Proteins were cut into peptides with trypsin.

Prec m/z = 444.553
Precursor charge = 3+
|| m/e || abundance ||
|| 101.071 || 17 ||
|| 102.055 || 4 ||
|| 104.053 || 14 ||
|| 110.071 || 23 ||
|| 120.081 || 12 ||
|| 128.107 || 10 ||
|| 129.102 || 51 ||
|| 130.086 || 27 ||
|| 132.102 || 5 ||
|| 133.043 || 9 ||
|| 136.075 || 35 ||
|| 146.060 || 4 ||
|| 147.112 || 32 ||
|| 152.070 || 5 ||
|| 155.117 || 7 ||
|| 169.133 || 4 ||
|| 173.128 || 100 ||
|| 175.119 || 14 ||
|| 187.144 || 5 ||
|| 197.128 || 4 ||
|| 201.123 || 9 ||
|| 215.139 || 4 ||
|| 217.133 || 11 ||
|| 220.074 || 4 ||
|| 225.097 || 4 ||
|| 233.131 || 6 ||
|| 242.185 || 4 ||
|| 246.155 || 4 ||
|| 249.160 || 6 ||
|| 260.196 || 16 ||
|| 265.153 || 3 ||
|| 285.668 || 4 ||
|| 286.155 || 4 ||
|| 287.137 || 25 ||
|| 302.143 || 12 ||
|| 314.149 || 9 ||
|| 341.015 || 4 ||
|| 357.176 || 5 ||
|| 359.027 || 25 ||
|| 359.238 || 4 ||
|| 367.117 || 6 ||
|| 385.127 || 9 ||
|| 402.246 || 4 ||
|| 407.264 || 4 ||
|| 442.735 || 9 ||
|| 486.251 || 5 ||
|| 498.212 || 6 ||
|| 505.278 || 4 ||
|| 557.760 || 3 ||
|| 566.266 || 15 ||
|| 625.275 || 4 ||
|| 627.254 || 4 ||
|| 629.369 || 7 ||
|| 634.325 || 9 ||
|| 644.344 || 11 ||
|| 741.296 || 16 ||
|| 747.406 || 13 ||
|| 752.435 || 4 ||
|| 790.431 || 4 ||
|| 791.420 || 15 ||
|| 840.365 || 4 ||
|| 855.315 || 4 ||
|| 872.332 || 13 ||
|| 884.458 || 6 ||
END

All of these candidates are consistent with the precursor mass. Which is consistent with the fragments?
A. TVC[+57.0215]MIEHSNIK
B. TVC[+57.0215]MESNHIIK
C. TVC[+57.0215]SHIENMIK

TVC[+57.0215]SHIENMIK, option C.

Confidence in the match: 99%
Marked peaks: 102.055 -> E immonium; 104.053 -> M immonium; 110.071 -> H immonium; 129.102 -> y1-18; 130.086 -> y1-17; 133.043 -> C(cam) immonium; 147.112 -> y1; 173.128 -> a2; 201.123 -> b2; 242.185 -> y2-18; 260.196 -> y2; 357.176 -> int IEN; 367.117 -> int C[+57.0215]SH-18; 385.127 -> int C[+57.0215]SH; 442.735 -> y7(2+); 486.251 -> y8(2+); 498.212 -> int C[+57.0215]SHI; 505.278 -> y4; 566.266 -> y9(2+); 634.325 -> y5; 747.406 -> y6; 884.458 -> y7